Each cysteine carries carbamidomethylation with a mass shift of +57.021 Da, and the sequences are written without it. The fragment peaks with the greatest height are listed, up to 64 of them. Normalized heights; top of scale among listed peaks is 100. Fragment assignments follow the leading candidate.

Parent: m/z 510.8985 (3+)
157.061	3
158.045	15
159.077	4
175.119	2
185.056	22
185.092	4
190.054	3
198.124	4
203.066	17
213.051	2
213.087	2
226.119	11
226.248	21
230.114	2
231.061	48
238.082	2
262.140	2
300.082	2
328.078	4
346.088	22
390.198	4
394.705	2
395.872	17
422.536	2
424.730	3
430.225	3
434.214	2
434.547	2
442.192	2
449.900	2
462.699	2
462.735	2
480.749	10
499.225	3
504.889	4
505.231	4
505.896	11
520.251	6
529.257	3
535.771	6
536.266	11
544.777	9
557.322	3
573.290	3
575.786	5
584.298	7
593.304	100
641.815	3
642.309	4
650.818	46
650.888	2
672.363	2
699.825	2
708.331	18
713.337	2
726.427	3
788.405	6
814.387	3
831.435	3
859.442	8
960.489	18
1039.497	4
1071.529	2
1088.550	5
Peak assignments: 262.140 = y2 +DK | 788.405 = y6 | 394.705 = y6(2+) | 859.442 = y7 +A | 430.225 = y7(2+) | 960.489 = y8 +T | 480.749 = y8(2+) | 1088.550 = y9 +Q | 544.777 = y9(2+) | 593.304 = y10(2+) +P | 395.872 = y10(3+) | 650.818 = y11(2+) +D | 434.214 = y11(3+) | 708.331 = y12(2+) +D | 231.061 = b2 +N(deam)D | 346.088 = b3 +D | 1071.529 = y9-17 | 535.771 = y9-18(2+) | 536.266 = y9-17(2+) | 584.298 = y10-18(2+) | 641.815 = y11-18(2+) | 642.309 = y11-17(2+) | 699.825 = y12-17(2+) | 213.051 = b2-18 | 328.078 = b3-18 | 203.066 = a2 | 159.077 = int. AS | 185.092 = int. DP-28 | 198.124 = int. PQ-28 | 213.087 = int. DP | 226.119 = int. PQ | 230.114 = int. QT | 442.192 = int. DPQT | 434.547 = y11(3+)+i
Suggested sequence: N(deam)DDPQTASRPWDK (high, 99%)
PTMs: deamidation on N1; Precursor error: -0.6 ppm; Intensity explained: 74%; Cleavages seen: 8 of 12; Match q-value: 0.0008; Neutral mass: 1529.674 Da; Order not fixed by the main ion series: S8-W11, D12-K13

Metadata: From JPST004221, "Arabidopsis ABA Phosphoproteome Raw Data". The sample is from Arabidopsis thaliana. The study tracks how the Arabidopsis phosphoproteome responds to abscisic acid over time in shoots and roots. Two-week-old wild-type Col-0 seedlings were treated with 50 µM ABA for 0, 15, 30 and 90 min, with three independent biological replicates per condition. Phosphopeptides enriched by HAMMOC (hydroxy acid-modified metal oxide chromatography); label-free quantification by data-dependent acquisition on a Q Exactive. Sample conditions: strain: Col-0; genotype: wild type; material: root; treatment: abscisic acid (ABA); dose: 50 µM; time: 0 min; extract: phosphopeptide enrichment (HAMMOC). Protease used: trypsin. Mass spectrometer Q Exactive, fragmentation HCD.